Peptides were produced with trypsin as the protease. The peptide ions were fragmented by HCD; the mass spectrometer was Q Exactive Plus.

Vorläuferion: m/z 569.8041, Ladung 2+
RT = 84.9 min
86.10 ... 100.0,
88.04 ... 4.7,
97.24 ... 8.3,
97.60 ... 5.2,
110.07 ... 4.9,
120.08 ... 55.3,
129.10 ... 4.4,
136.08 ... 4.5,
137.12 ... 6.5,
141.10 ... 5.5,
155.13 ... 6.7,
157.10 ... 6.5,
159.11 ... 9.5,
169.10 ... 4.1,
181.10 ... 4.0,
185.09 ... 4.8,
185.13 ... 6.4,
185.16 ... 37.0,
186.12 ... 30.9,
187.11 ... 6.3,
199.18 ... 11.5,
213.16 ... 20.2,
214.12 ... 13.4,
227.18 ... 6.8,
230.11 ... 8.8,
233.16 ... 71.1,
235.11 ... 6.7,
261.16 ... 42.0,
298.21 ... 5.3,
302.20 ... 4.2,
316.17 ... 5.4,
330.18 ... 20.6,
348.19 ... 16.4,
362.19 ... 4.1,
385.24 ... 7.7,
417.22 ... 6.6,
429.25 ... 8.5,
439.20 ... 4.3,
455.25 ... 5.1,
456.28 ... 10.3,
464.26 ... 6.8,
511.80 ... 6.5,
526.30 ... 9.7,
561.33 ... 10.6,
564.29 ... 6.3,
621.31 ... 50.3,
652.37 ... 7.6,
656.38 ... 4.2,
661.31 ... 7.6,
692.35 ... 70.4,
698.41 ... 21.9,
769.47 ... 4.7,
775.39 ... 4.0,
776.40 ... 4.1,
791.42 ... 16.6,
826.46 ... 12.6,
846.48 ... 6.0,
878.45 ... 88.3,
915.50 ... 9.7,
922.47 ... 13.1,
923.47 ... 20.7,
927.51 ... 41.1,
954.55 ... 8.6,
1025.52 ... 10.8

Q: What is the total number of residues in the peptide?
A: Number of residues: 10.

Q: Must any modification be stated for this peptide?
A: None.

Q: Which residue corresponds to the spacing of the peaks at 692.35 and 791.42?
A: That is a gap of 99.07, so it matches valine (V) (residue mass 99.07).

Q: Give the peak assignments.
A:
m/z 86.10: immonium L/I
m/z 120.08: immonium F
m/z 159.11: int SV-CO
m/z 169.10: int SV-H2O
m/z 187.11: int SV
m/z 233.16: a2
m/z 235.11: int FS
m/z 261.16: b2
m/z 330.18: b3-H2O
m/z 348.19: b3
m/z 417.22: y3
m/z 429.25: b4-H2O
m/z 564.29: y4
m/z 621.31: y5
m/z 692.35: y6
m/z 791.42: y7
m/z 878.45: y8
m/z 1025.52: y9

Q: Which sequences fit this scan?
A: {"IFSVAGFQNR": "very high"}